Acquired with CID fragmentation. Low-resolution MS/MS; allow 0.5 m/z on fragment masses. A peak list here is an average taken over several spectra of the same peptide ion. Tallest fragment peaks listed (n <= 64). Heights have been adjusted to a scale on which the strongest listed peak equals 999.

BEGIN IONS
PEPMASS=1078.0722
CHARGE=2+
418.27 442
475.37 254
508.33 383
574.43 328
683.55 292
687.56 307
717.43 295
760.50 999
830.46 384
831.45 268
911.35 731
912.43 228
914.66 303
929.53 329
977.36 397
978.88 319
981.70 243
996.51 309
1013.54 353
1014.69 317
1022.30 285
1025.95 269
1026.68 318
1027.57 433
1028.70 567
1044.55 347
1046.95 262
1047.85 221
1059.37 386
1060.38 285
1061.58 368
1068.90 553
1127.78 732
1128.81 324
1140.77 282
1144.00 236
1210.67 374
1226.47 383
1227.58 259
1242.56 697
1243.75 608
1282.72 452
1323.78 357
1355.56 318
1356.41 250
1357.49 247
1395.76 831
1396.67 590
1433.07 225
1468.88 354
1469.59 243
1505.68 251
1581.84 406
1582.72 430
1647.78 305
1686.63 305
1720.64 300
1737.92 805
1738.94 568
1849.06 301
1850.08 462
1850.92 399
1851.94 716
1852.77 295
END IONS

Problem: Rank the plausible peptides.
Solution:
- [+304.2054]-IGVLLEVNC[+57.0215]ETDFVSR, high

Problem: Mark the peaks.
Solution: {"1737.92": "y15", "1738.94": "y15 M+1", "1028.70": "b7", "1068.90": "prec-H2O^2", "418.27": "b1", "1582.72": "y13 M+1", "1581.84": "y13", "508.33": "y4", "1226.47": "y10", "1468.88": "y12", "1013.54": "y8", "929.53": "b6", "574.43": "b3", "1355.56": "y11", "687.56": "b4", "1647.78": "b12", "1227.58": "y10 M+1", "475.37": "b2", "1356.41": "y11 M+1"}